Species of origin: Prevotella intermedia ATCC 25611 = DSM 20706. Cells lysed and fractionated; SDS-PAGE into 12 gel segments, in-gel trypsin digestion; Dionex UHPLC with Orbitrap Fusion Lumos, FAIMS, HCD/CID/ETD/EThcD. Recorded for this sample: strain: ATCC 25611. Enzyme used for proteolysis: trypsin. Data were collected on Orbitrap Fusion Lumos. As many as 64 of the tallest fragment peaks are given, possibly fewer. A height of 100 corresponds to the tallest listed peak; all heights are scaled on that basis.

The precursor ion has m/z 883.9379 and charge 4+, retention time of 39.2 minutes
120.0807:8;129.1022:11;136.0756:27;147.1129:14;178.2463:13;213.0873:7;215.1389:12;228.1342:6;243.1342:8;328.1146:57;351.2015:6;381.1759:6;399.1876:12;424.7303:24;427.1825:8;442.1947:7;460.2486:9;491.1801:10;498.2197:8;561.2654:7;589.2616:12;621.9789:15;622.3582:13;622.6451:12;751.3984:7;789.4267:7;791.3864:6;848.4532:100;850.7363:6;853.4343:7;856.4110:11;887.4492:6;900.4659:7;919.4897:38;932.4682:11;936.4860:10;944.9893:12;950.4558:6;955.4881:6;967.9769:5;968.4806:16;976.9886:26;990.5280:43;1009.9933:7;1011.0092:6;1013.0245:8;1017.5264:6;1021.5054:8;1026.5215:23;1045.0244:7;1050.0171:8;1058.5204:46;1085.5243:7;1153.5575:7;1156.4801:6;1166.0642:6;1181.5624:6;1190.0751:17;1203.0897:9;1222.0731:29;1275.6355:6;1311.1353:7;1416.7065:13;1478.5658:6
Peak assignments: nothing assigned
Top candidate: unidentified